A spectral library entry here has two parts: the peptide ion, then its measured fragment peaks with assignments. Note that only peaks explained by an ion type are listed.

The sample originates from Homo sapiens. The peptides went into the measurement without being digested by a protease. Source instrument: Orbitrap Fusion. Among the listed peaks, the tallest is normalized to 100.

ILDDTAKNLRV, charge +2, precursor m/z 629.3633
199.181 3 a2
501.315 1 y4
700.448 2 y6
801.494 3 y7
916.520 4 y8
1031.548 12 y9
1144.630 6 y10
1257.718 100 precursor
Chance of being right: 0.99

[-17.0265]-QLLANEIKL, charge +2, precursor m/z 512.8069
84.081 16 imm K-NH3
86.096 100 imm L/I
102.055 7 imm E
132.102 15 y1
185.128 5 internal-LA
186.087 6 internal-AN
197.129 8 a2
225.123 6 b2
244.093 13 internal-NE
260.197 44 y2
299.171 4 internal-LAN
310.215 5 a3
315.130 11 internal-ANE
338.208 25 b3
357.177 9 internal-NEI
373.282 9 y3
400.749 10 y7 2+
409.246 15 b4
428.214 8 internal-LANE
447.260 8 b8 2+
502.322 11 y4
504.295 5 precursor-NH3 2+
523.288 9 b5
616.367 37 y5
652.331 45 b6
687.405 45 y6
765.414 49 b7
800.493 12 y7
1024.611 14 precursor
Chance of being right: 0.99

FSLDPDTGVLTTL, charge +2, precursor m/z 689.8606
120.081 17 imm F
132.102 6 y1
175.108 7 internal-TT-CO
203.103 13 internal-TT
207.113 13 a2
213.087 11 internal-DP
215.139 5 y2-H2O
233.149 37 y2
258.145 8 internal-TGV
314.135 14 internal-PDT
316.150 6 internal-SLD
330.182 7 b3-H2O
334.197 17 y3
447.281 13 y4
463.219 23 b4
470.226 10 internal-PDTGV
833.367 14 b8
916.499 27 y9
932.437 49 b9
1045.522 29 b10
1146.569 50 b11
1229.607 100 b12-H2O
Chance of being right: 0.99

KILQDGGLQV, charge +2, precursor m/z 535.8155
84.045 10 imm Q-NH3
84.081 11 imm K-NH3
86.097 32 imm L/I
101.071 7 imm Q
118.087 13 y1
228.136 6 y2-H2O
229.120 8 y2-NH3
246.147 5 y2
355.274 4 b3
413.249 3 b8 2+
526.816 5 precursor-H2O 2+
598.362 3 b5
712.405 26 b7
797.491 4 a8
825.490 28 b8
935.542 4 b9-H2O
953.552 47 b9
1070.633 100 precursor
Chance of being right: 0.99